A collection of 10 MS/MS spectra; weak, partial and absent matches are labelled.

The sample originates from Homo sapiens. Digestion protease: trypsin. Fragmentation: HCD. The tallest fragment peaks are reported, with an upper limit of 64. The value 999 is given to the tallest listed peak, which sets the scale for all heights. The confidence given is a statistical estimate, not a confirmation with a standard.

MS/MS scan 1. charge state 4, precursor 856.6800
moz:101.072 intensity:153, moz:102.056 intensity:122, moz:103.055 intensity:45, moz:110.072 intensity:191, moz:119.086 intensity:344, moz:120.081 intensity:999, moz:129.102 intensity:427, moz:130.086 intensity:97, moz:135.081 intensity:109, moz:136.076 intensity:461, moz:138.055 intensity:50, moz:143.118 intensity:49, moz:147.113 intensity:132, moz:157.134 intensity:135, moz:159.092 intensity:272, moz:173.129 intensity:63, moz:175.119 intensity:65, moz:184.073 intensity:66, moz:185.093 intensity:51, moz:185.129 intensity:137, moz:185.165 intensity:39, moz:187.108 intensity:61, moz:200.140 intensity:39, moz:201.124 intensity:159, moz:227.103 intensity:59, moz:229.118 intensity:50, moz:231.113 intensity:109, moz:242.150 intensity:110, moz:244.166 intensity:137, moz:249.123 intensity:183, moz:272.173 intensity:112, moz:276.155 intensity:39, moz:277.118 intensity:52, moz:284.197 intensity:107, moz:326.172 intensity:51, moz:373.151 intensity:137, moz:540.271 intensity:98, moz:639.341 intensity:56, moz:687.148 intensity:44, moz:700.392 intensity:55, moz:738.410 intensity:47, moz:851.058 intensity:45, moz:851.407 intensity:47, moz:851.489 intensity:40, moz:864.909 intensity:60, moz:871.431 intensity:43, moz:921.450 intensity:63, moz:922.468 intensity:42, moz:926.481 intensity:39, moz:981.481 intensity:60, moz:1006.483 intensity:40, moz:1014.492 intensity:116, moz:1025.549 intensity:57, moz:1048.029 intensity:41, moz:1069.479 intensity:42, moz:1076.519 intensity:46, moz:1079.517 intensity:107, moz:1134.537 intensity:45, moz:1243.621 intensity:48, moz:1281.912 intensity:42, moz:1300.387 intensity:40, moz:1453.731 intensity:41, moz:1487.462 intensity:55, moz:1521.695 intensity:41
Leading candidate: VEKELTPEVLQEWLDELEEMMLVVHMPR as its M+1 isotope
Match confidence: tentative
Close rivals: VEKELTPEVLQ[Deamidated]EWLDELEEMMLVVHMPR, doubtful
Either deamidation, or the instrument picked a heavier isotope.
Labelled peaks (top candidate): 175.119 [y1], 272.173 [y2], 540.271 [y4], 639.341 [y5], 738.410 [y6], 851.489 [y7], 864.909 [y14++], 921.450 [y15++], 1014.492 [y16++], 229.118 [b2], 700.392 [b6], 926.481 [b8], 1025.549 [b9], 1134.537 [y18-NH3++], 201.124 [a2], 326.172 [internal-PEV], 101.072 [Q immonium], 102.056 [E immonium], 110.072 [H immonium], 159.092 [W immonium]

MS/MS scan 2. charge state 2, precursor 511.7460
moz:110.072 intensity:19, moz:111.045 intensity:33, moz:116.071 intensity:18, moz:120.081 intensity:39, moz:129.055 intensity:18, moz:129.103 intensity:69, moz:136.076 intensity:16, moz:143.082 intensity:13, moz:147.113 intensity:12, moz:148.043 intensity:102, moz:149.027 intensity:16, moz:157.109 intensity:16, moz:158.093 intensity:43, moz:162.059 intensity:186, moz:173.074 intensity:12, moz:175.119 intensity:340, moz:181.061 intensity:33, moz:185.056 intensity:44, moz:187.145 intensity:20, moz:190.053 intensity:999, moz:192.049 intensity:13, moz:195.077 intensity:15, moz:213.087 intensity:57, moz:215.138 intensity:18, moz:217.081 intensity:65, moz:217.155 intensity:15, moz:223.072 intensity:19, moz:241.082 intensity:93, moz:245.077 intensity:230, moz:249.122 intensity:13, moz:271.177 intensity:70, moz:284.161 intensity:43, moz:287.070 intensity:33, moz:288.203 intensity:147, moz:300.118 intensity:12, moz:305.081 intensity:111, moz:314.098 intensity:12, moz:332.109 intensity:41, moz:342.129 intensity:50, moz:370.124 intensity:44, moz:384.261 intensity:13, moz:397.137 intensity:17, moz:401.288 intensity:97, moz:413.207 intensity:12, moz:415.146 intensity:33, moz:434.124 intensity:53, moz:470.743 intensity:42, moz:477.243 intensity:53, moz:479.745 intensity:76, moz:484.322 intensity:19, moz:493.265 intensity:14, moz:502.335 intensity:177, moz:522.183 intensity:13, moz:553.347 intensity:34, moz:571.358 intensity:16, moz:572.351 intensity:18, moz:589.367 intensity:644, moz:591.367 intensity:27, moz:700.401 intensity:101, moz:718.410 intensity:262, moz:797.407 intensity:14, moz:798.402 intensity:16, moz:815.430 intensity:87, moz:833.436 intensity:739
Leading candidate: [Acetyl]-M[Oxidation]DESTLLR
Match confidence: confident
Mods: acetylation on the N-terminus and oxidation on M1; Monoisotopic mass: 1021.4750 Da
Labelled peaks: 175.119 [y1], 288.203 [y2], 401.288 [y3], 502.335 [y4], 589.367 [y5], 718.410 [y6], 833.436 [y7], 190.053 [b1], 305.081 [b2], 434.124 [b3], 157.109 [y1-H2O], 158.093 [y1-NH3], 271.177 [y2-NH3], 384.261 [y3-NH3], 484.322 [y4-H2O], 571.358 [y5-H2O], 700.401 [y6-H2O], 815.430 [y7-H2O], 241.082 [b2-CH4SO], 287.070 [b2-H2O], 370.124 [b3-CH4SO], 162.059 [a1], 479.745 [precursor-CH4SO++], 187.145 [internal-TL-CO], 215.138 [internal-TL], 217.081 [internal-ES], 245.077 [internal-DE], 314.098 [internal-DES-H2O], 332.109 [internal-DES]

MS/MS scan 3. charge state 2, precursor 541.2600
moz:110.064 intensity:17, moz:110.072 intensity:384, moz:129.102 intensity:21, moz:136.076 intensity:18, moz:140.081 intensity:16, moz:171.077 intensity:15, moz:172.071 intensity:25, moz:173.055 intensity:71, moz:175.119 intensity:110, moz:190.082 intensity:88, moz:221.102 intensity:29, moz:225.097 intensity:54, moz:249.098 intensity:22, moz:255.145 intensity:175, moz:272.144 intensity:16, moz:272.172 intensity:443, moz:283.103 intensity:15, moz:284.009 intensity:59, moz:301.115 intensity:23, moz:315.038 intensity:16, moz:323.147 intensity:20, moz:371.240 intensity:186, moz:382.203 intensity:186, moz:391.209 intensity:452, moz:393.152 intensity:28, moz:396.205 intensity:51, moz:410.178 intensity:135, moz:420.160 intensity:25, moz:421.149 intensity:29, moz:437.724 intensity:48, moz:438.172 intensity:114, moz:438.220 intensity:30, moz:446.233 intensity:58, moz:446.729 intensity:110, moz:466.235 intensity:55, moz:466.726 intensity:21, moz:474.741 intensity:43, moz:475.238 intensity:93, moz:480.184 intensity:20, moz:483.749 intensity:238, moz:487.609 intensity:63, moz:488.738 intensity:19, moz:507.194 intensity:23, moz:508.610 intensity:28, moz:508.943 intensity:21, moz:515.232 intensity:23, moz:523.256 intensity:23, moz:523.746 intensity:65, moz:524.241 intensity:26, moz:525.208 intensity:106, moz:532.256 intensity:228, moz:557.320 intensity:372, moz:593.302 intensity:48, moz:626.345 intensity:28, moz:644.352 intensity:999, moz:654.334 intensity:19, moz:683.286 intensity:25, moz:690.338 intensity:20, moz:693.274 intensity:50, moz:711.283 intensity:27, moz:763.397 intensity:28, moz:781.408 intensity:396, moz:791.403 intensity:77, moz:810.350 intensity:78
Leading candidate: DGQHSWVPR
Match confidence: fairly confident
Mods: none; Monoisotopic mass: 1080.5101 Da
Labelled peaks: 175.119 [y1], 272.172 [y2], 371.240 [y3], 557.320 [y4], 644.352 [y5], 781.408 [y6], 391.209 [y6++], 483.749 [y8++], 173.055 [b2], 301.115 [b3], 438.172 [b4], 525.208 [b5], 711.283 [b6], 810.350 [b7], 255.145 [y2-NH3], 626.345 [y5-H2O], 763.397 [y6-H2O], 382.203 [y6-H2O++], 446.233 [y7-H2O++], 446.729 [y7-NH3++], 474.741 [y8-H2O++], 475.238 [y8-NH3++], 283.103 [b3-H2O], 420.160 [b4-H2O], 421.149 [b4-NH3], 507.194 [b5-H2O], 693.274 [b6-H2O], 410.178 [a4], 683.286 [a6], 532.256 [precursor-H2O++], 225.097 [internal-HS], 323.147 [internal-GQH], 110.072 [H immonium]

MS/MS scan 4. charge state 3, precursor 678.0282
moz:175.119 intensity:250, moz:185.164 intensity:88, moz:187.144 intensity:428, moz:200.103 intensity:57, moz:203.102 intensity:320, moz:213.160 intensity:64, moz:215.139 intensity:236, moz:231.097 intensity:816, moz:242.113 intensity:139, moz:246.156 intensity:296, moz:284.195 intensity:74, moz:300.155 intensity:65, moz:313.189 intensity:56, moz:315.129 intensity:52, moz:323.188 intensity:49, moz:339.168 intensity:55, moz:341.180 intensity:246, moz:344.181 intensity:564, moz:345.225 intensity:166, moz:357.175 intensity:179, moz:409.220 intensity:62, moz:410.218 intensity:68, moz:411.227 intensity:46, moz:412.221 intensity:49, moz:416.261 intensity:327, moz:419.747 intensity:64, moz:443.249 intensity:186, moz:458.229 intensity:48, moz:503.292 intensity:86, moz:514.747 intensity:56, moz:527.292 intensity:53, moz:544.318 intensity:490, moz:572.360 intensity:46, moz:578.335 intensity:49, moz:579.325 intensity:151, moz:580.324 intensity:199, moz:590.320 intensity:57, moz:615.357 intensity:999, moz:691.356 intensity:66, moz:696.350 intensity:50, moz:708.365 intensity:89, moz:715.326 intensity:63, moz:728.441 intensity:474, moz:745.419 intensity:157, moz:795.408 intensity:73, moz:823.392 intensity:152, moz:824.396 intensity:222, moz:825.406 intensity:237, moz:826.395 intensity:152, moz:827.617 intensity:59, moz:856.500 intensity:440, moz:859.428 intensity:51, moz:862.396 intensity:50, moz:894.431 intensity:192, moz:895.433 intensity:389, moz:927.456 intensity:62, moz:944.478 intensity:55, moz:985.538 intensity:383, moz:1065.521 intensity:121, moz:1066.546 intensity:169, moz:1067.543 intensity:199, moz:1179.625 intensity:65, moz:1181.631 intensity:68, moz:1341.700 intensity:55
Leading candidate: TEIVFTGEK[Acetyl]EQLAQAVAR
Match confidence: confident
Mods: acetylation on K9; Monoisotopic mass: 2031.0637 Da
Labelled peaks: 175.119 [y1], 246.156 [y2], 345.225 [y3], 416.261 [y4], 544.318 [y5], 615.357 [y6], 728.441 [y7], 856.500 [y8], 985.538 [y9], 1341.700 [y12], 795.408 [y14++], 231.097 [b2], 344.181 [b3], 443.249 [b4], 590.320 [b5], 527.292 [y5-NH3], 203.102 [a2], 185.164 [internal-IV-CO], 200.103 [internal-AQ], 213.160 [internal-IV], 300.155 [internal-EK[Acetyl]], 313.189 [internal-QLA], 339.168 [internal-GEK[Acetyl]-H2O], 357.175 [internal-GEK[Acetyl]]

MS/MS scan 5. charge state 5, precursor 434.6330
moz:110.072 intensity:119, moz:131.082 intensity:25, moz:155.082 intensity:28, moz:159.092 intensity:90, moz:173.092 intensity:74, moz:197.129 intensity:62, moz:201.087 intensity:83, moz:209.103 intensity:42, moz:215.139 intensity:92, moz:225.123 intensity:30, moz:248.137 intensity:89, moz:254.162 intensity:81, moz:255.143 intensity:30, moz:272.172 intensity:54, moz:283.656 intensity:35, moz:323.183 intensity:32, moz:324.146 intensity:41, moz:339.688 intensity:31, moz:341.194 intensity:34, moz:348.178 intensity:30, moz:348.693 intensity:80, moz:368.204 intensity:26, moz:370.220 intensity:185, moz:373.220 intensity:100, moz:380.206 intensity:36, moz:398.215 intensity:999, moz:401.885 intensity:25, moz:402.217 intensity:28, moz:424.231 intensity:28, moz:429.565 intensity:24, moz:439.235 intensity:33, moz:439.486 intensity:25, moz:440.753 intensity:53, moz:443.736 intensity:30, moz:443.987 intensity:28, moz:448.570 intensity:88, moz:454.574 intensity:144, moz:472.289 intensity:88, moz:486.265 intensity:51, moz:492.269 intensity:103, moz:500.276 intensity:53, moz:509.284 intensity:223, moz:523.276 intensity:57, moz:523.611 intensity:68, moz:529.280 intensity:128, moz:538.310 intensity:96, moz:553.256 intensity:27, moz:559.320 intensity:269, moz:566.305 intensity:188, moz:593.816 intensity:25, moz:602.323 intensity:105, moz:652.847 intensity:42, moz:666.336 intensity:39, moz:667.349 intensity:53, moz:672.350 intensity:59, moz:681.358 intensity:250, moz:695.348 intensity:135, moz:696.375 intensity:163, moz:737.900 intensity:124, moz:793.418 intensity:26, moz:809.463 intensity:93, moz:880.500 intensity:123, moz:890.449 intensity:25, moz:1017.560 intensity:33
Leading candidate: RPSGPAELGTWHALHSVTPR
Match confidence: confident
Mods: none; Monoisotopic mass: 2168.1239 Da
Labelled peaks: 272.172 [y2], 373.220 [y3], 472.289 [y4], 559.320 [y5], 696.375 [y6], 348.693 [y6++], 809.463 [y7], 880.500 [y8], 440.753 [y8++], 1017.560 [y9], 509.284 [y9++], 602.323 [y10++], 401.885 [y10+++], 652.847 [y11++], 681.358 [y12++], 454.574 [y12+++], 737.900 [y13++], 492.269 [y13+++], 254.162 [b2], 341.194 [b3], 398.215 [b4], 248.137 [b5++], 566.305 [b6], 283.656 [b6++], 695.348 [b7], 348.178 [b7++], 255.143 [y2-NH3], 339.688 [y6-H2O++], 500.276 [y9-H2O++], 593.816 [y10-NH3++], 672.350 [y12-H2O++], 793.418 [y14-H2O++], 323.183 [b3-H2O], 380.206 [b4-H2O], 890.449 [b17-NH3++], 370.220 [a4], 538.310 [a6], 667.349 [a7], 155.082 [internal-GP], 173.092 [internal-AE-CO], 201.087 [internal-AE], 209.103 [internal-HA], 324.146 [internal-WH], 110.072 [H immonium], 159.092 [W immonium], 402.217 [y10+++ M+1]

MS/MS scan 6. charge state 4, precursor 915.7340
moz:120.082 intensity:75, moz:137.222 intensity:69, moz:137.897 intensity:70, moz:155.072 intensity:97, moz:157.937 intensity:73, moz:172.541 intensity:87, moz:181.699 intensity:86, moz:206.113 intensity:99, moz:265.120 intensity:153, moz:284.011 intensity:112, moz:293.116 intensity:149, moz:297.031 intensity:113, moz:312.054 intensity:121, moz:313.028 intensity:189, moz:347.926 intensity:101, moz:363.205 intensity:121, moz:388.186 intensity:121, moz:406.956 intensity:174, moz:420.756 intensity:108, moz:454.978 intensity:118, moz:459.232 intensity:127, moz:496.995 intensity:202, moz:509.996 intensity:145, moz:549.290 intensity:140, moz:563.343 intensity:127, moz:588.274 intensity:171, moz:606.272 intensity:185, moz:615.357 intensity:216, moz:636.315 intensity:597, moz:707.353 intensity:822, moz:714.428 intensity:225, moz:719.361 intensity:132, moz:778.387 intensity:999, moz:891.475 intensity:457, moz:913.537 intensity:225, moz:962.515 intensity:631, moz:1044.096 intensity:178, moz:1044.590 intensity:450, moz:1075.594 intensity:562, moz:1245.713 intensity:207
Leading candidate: EYLAEIMFESFNVPGLYIAVQAVLALAASWTSR
Match confidence: fairly confident
Mods: none; Monoisotopic mass: 3658.8745 Da
Labelled peaks: 363.205 [y3], 549.290 [y4], 636.315 [y5], 707.353 [y6], 778.387 [y7], 891.475 [y8], 962.515 [y9], 1075.594 [y10], 1245.713 [y12], 1044.096 [y20++], 293.116 [b2], 606.272 [b5], 719.361 [b6], 388.186 [b3-H2O], 459.232 [b4-H2O], 588.274 [b5-H2O], 265.120 [a2], 615.357 [internal-PGLYIA], 120.082 [F immonium]

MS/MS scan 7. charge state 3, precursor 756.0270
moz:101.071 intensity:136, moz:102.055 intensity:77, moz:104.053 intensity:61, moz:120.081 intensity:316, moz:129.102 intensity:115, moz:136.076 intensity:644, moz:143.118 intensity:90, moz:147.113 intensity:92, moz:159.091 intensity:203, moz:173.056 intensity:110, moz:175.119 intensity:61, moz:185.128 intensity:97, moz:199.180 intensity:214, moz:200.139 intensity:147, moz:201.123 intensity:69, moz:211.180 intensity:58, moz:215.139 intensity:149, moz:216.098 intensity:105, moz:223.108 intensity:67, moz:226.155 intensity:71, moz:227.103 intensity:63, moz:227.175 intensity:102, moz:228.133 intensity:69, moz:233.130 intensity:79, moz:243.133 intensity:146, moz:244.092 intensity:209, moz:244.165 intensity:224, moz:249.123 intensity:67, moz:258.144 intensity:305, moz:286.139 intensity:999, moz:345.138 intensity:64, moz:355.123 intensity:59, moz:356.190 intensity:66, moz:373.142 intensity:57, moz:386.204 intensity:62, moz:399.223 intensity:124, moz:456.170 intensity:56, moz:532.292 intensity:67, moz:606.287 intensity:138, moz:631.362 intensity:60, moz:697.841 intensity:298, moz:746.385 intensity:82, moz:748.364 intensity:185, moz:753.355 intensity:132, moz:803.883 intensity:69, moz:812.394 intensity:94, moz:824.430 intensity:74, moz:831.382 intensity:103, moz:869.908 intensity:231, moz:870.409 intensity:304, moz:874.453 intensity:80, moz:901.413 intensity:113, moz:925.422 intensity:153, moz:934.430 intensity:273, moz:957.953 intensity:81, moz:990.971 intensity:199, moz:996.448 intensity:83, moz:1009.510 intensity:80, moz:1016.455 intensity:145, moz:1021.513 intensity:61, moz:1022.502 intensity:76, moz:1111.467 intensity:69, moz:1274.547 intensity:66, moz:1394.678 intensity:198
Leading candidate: DGLLEN[Deamidated]QTPEFFQDVC[Carbamidomethyl]KPK
Match confidence: fairly confident
Close rivals: DGLLENQ[Deamidated]TPEFFQDVC[Carbamidomethyl]KPK, doubtful
The doubt is over which residue is modified.
Mods: deamidation on N6 and carbamidomethylation on C16; Monoisotopic mass: 2265.0623 Da
Labelled peaks (top candidate): 147.113 [y1], 244.165 [y2], 532.292 [y4], 631.362 [y5], 746.385 [y6], 1021.513 [y8], 1394.678 [y11], 697.841 [y11++], 748.364 [y12++], 812.394 [y13++], 869.908 [y14++], 934.430 [y15++], 990.971 [y16++], 173.056 [b2], 286.139 [b3], 399.223 [b4], 129.102 [y1-H2O], 226.155 [y2-H2O], 803.883 [y13-NH3++], 925.422 [y15-H2O++], 258.144 [a3], 199.180 [internal-LL-CO], 215.139 [internal-LE-CO], 216.098 [internal-N[Deamidated]Q-CO], 227.103 [internal-PE], 227.175 [internal-LL], 243.133 [internal-LE], 244.092 [internal-N[Deamidated]Q], 345.138 [internal-N[Deamidated]QT], 101.071 [Q immonium], 102.055 [E immonium], 120.081 [F immonium], 870.409 [y14++ M+1]

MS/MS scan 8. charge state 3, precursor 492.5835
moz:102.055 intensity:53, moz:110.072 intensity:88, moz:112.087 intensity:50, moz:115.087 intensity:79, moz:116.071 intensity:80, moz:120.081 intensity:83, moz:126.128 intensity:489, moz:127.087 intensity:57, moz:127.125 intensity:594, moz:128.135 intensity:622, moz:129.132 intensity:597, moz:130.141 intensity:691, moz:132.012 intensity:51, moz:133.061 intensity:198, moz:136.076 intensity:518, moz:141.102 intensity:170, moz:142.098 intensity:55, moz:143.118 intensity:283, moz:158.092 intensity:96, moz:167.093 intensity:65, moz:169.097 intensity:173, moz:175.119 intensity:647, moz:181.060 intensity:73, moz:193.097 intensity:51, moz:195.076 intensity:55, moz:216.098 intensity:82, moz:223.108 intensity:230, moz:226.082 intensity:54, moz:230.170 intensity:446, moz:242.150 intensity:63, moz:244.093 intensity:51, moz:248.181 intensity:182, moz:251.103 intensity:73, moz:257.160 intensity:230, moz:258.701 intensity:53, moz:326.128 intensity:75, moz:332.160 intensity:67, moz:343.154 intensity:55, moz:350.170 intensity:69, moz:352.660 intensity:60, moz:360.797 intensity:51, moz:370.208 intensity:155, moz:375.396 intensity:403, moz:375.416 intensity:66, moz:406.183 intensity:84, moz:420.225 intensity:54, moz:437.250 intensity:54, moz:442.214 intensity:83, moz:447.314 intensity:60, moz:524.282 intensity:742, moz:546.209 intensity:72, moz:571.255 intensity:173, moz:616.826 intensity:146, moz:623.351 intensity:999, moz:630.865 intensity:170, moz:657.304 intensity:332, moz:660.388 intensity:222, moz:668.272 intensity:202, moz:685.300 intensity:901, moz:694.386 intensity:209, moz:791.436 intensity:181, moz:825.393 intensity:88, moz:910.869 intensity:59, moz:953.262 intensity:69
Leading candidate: N[Deamidated]QNRGNPAVSYVR
Match confidence: leaning
Close rivals: NQ[Deamidated]NRGNPAVSYVR, doubtful
The doubt is over which residue is modified.
Labelled peaks (top candidate): 175.119 [y1], 437.250 [y3], 524.282 [y4], 623.351 [y5], 694.386 [y6], 791.436 [y7], 616.826 [y11++], 244.093 [b2], 571.255 [b5], 685.300 [b6], 343.154 [b6++], 158.092 [y1-NH3], 257.160 [y2-NH3], 420.225 [y3-NH3], 226.082 [b2-H2O], 668.272 [b6-NH3], 216.098 [a2], 657.304 [a6], 141.102 [internal-PA-CO], 169.097 [internal-PA], 223.108 [internal-SY-CO], 251.103 [internal-SY], 332.160 [internal-VSY-H2O], 350.170 [internal-VSY], 442.214 [internal-NRGN], 112.087 [R-NH3 immonium], 136.076 [Y immonium]

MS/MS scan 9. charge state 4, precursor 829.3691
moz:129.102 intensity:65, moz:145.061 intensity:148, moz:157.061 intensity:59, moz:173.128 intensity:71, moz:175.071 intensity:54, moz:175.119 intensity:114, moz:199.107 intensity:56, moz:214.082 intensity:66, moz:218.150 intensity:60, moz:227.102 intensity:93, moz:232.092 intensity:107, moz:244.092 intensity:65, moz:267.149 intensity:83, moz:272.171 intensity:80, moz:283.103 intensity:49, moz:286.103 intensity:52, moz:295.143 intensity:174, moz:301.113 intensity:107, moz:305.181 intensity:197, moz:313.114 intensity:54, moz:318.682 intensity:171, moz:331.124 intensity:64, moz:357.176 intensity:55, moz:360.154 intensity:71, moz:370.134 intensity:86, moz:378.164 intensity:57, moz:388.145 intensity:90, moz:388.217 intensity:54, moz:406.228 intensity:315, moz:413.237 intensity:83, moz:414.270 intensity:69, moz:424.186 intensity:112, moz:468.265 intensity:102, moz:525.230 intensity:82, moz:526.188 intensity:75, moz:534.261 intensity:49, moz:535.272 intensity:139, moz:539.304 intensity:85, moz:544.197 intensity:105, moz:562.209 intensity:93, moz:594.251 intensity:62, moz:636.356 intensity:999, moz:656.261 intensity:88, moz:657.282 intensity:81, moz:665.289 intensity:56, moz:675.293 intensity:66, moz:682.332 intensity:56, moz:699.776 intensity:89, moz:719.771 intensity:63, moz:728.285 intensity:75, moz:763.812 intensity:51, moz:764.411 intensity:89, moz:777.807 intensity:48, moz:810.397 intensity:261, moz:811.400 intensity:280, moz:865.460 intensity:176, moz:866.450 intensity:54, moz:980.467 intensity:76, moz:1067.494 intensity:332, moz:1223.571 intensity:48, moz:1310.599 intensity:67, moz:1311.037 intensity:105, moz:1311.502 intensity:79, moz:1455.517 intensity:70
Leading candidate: SGSSSSSIPESQSNHSNQSDSGVSDTQPAGHVR as its M+1 isotope
Match confidence: fairly confident
Mods: none; Monoisotopic mass: 3312.4475 Da
Labelled peaks: 175.119 [y1], 468.265 [y4], 539.304 [y5], 636.356 [y6], 318.682 [y6++], 764.411 [y7], 865.460 [y8], 534.261 [y10++], 145.061 [b2], 232.092 [b3], 214.082 [b3-H2O], 301.113 [b4-H2O], 388.145 [b5-H2O], 562.209 [b7-H2O], 675.293 [b8-H2O], 313.114 [internal-QSD-H2O], 331.124 [internal-QSD]

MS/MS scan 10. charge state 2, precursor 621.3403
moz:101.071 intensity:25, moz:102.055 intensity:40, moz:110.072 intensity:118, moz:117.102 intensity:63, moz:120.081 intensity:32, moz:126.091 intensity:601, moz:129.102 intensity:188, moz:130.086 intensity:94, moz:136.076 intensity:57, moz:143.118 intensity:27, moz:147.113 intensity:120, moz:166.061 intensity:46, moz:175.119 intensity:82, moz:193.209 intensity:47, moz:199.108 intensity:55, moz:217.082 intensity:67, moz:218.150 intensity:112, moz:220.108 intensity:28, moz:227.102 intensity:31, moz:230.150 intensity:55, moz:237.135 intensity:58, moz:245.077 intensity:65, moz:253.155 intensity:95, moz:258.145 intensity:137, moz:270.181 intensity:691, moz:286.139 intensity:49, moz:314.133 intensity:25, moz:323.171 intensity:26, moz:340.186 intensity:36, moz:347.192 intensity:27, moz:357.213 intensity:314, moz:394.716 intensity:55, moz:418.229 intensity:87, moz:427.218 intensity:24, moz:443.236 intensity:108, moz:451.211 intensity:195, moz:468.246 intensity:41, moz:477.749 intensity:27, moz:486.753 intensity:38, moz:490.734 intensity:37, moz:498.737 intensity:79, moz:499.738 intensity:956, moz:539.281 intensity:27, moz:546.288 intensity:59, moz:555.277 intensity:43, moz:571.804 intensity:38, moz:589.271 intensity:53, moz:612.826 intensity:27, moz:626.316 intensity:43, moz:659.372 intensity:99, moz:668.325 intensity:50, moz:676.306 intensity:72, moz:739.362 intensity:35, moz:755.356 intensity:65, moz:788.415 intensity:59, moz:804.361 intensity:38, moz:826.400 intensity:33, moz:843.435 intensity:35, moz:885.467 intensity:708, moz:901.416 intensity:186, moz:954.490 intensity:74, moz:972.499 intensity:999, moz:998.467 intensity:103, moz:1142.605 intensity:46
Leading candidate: VK[Acetyl]SPELQAEAK
Match confidence: leaning
Close rivals: [Acetyl]-VKSPELQAEAK, doubtful
The doubt is over which residue is modified.
Labelled peaks (top candidate): 147.113 [y1], 218.150 [y2], 347.192 [y3], 418.229 [y4], 546.288 [y5], 659.372 [y6], 788.415 [y7], 885.467 [y8], 443.236 [y8++], 972.499 [y9], 486.753 [y9++], 1142.605 [y10], 571.804 [y10++], 270.181 [b2], 357.213 [b3], 129.102 [y1-H2O], 130.086 [y1-NH3], 954.490 [y9-H2O], 477.749 [y9-H2O++], 253.155 [b2-NH3], 340.186 [b3-NH3], 539.281 [b10-H2O++], 612.826 [precursor-NH3++], 199.108 [internal-PE-CO], 227.102 [internal-PE], 230.150 [internal-K[Acetyl]S-CO], 258.145 [internal-K[Acetyl]S], 314.133 [internal-SPE], 427.218 [internal-SPEL], 468.246 [internal-PELQ], 668.325 [internal-PELQAE], 101.071 [Q immonium], 102.055 [E immonium], 126.091 [K(ac)-NH3 immonium], 143.118 [K(ac) immonium]